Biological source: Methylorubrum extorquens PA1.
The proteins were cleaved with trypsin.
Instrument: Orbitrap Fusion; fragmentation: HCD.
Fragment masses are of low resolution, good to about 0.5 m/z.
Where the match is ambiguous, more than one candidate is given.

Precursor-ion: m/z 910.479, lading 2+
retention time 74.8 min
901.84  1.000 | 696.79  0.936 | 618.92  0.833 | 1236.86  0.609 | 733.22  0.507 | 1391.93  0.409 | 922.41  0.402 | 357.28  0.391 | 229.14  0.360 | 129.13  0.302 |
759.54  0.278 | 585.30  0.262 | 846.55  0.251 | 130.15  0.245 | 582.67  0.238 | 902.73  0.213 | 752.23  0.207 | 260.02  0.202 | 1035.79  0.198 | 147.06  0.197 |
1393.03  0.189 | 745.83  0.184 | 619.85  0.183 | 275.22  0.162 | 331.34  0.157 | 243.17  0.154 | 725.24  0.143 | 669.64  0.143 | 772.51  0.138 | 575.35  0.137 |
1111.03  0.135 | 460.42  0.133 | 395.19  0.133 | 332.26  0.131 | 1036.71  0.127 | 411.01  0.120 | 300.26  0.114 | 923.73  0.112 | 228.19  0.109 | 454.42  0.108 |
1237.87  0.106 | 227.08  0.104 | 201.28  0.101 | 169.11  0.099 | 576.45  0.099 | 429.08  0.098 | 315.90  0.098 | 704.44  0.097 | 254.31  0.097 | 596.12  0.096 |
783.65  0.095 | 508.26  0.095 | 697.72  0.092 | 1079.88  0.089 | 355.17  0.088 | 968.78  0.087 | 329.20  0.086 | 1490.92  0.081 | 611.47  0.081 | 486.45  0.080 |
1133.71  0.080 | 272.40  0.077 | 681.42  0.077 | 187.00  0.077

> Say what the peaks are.
147.06 = y1; 331.34 = y3; 460.42 = y4; 575.35 = y5; 759.54 = y7; 922.41 = y8; 1035.79 = y9; 582.67 = y10(2+); 1391.93 = y12; 696.79 = y12(2+); 187.00 = b2; 300.26 = b3; 429.08 = b4; 129.13 = y1-18; 243.17 = y2-17; 169.11 = b2-18; 508.26 = b5-18; 272.40 = a3; 901.84 = precursor-18(2+); 1036.71 = y9 M+1; 1393.03 = y12 M+1

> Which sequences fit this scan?
EGLEPMKLYAIDEAIK
Certainty: 0.99
Could also be: nothing close

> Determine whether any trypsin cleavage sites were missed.
Total missed: 1 (after K7).

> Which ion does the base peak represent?
m/z 901.84 is due to precursor-18(2+), that is, the whole peptide after loss of water.

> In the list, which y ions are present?
y1, y3, y4, y5, y7, y8, y9, y10 and y12.

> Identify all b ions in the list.
b2, b3 and b4.